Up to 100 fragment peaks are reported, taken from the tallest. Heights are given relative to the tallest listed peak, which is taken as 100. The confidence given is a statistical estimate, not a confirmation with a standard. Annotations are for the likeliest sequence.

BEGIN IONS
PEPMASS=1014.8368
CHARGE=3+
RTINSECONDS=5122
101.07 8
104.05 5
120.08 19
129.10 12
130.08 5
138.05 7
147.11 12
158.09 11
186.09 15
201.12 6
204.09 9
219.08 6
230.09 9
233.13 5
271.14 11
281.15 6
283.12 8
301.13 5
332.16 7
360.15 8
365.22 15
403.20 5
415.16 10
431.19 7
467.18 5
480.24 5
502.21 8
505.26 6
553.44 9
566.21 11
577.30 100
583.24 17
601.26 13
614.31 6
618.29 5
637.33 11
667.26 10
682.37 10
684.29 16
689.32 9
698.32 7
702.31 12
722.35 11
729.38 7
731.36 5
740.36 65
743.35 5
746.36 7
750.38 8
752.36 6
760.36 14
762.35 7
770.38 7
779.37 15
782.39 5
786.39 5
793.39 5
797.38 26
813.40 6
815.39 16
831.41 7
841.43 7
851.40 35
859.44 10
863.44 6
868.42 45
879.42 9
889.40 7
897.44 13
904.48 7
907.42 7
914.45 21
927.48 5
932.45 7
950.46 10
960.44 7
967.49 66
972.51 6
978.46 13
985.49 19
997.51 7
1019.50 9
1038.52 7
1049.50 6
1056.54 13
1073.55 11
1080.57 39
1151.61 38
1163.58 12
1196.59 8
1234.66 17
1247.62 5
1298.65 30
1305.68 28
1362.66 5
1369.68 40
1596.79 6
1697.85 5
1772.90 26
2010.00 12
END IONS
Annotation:
- y1 +K, 147.11
- y3 +FA, 365.22
- y4 +D, 480.24
- y5 +P, 577.30
- y6 +Y, 740.36
- y7 +Q, 868.42
- y8 +V, 967.49
- y9 +L, 1080.57
- y10 +A, 1151.61
- y11 +M[Oxidation], 1298.65
- y12 +A, 1369.68
- y14 +NL, 1596.79
- y15 +T, 1697.85
- b2 +NA, 186.09
- b4 +ND, 415.16
- b6 +SV, 601.26
- b7 +T, 702.31
- b8 +I, 815.39
- b9 +V, 914.45
- b10 +A, 985.49
- b11 +A, 1056.54
- y1-NH3, 130.08
- y2-NH3, 201.12
- y6-H2O, 722.35
- y7-NH3, 851.40
- y8-NH3, 950.46
- y25-H2O++, 1305.68
- b6-H2O, 583.24
- b7-H2O, 684.29
- b8-H2O, 797.38
- b9-NH3, 897.44
- b11-H2O, 1038.52
- b13-H2O, 1196.59
- a2, 158.09
- internal-LAM[Oxidation], 332.16
- internal-PDFA, 431.19
- immonium M, 104.05
- immonium F, 120.08
Best match: NANDSVTIVAAGTMTNLAM[Oxidation]ALVQYPDFAK (prob. 99%)
Formula: C132H212N34O44S2; Precursor error: +1.6 ppm; Explained intensity: 62%; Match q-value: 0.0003; Neutral mass: 3041.489 Da; Stretches of unproven order: N1-A2, N3-D4, S5-V6, G12-M14, N16-L17, F27-A28

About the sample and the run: The enzyme used for digestion was trypsin.